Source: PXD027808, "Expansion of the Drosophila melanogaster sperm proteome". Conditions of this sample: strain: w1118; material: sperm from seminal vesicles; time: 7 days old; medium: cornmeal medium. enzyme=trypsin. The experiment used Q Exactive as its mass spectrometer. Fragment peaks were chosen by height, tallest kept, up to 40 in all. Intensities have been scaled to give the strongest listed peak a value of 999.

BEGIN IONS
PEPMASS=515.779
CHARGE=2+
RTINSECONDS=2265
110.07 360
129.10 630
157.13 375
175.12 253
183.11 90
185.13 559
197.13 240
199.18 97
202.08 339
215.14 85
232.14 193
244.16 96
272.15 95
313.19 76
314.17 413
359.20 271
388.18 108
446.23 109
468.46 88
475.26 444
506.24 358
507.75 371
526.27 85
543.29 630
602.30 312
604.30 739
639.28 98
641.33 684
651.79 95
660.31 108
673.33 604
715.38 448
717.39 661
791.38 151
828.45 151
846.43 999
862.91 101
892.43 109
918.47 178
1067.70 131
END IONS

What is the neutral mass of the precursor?
That works out to 1029.543 Da: (m/z − 1.00728) × 2.

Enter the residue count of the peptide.
A total of 9 residues.

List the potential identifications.
LAEIETAQR
Confidence: almost certain

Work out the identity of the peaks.
846.43 is y7, 604.30 is y5, 717.39 is y6, 185.13 is b2, 475.26 is y4, 314.17 is b3, 157.13 is a2, 359.20 is y6++, 175.12 is y1

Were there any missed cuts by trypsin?
None.